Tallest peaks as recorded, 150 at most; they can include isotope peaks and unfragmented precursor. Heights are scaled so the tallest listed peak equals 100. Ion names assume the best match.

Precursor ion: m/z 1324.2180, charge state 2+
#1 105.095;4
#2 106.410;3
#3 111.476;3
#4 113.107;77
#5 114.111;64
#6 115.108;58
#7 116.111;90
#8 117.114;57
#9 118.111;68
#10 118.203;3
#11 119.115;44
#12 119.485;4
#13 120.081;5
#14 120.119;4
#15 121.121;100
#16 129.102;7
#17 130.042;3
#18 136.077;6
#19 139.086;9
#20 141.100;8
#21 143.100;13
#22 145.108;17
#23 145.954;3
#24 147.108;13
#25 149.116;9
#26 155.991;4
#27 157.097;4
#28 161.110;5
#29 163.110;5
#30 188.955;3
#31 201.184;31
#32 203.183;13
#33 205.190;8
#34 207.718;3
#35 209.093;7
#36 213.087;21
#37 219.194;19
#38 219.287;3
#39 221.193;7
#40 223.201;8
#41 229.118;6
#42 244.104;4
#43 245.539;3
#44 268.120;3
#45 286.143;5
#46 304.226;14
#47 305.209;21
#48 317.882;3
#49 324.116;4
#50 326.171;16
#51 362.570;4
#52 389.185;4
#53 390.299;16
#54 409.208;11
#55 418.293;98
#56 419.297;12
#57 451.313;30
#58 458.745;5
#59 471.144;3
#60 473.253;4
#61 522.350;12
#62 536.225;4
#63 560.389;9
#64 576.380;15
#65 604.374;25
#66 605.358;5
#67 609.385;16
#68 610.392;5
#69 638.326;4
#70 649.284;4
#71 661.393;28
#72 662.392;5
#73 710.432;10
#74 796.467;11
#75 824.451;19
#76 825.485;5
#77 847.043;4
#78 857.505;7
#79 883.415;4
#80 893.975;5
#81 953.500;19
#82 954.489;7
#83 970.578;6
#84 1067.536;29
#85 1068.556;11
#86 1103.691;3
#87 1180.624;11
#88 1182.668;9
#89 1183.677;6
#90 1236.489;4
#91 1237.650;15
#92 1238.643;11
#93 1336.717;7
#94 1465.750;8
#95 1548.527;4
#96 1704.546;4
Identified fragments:
y1 +K[iTRAQ8plex]	451.31
y2 +A	522.35
y3 +S	609.39
y4 +T	710.43
y5 +F	857.51
y6 +I	970.58
y8 +PD	1182.67
b1 +[iTRAQ8plex]-L	418.29
b2 +W	604.37
b3 +G	661.39
b4 +Y	824.45
b5 +E	953.50
b6 +N	1067.54
b7 +L	1180.62
b8 +G	1237.65
b9 +V	1336.72
b10 +E	1465.75
a1	390.30
a2	576.38
a4	796.47
internal GV-CO	129.10
internal GV	157.10
internal PD	213.09
internal VE	229.12
internal VEP	326.17
imm(Y)	136.08
whole tag	305.21
tag reporter	113.11
tag reporter	114.11
tag reporter	115.11
tag reporter	116.11
tag reporter	117.11
tag reporter	118.11
tag reporter	119.12
tag reporter	120.12
tag reporter	121.12
b1 iso1	419.30
y3 iso1	610.39
b3 iso1	662.39
y8 iso1	1183.68
b8 iso1	1238.64
Match: [iTRAQ8plex]-LWGYENLGVEPDIFTSAK[iTRAQ8plex]
Confidence: confident, 99%
Runners-up: none
Error: +2.3 ppm
Share of listed intensity explained: 75%
Cleavages seen: 16 of 17
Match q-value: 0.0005
Protein: acetylornithine transaminase (PHATRDRAFT_50577, B7GEJ6)
Taxon: Phaeodactylum tricornutum
Precursor neutral mass: 2646.421 Da
Residues whose order the peaks leave open: P11-D12

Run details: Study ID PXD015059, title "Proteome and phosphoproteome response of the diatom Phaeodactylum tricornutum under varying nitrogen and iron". Organism(s): Phaeodactylum tricornutum. Sample conditions: material: cells. Protein digestion was performed with trypsin. The instrument used was LTQ Orbitrap Velos.